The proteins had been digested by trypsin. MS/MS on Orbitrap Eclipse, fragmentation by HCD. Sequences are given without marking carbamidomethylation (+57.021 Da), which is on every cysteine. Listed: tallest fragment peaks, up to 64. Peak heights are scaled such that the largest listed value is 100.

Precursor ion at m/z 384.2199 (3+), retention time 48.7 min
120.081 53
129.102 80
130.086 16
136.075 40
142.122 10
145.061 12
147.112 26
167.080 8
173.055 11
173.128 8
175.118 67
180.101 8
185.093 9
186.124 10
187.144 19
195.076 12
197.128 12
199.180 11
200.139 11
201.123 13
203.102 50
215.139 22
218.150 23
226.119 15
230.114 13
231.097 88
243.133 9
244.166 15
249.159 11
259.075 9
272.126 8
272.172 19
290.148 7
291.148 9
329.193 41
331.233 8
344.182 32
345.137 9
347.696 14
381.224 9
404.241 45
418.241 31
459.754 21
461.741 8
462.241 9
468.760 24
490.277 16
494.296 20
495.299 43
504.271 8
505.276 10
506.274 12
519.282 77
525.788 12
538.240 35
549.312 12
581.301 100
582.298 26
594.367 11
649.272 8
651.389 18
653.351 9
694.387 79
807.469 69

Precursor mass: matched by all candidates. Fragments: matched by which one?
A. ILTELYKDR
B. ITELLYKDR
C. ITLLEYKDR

B: ITELLYKDR. Tally of matched b and y ions: 7 for A, 12 for B and 7 for C.

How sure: 99%
Peaks accounted for: 136.075 is immonium Y; 175.118 is y1+; 187.144 is a2+; 197.128 is b2-H2O+; 203.102 is internal TE-CO; 215.139 is b2+; 231.097 is internal TE; 243.133 is internal EL; 290.148 is y2+; 344.182 is b3+; 347.696 is y5++; 404.241 is y6++; 418.241 is y3+; 459.754 is y7-H2O++; 468.760 is y7++; 519.282 is y8++; 581.301 is y4+; 694.387 is y5+; 807.469 is y6+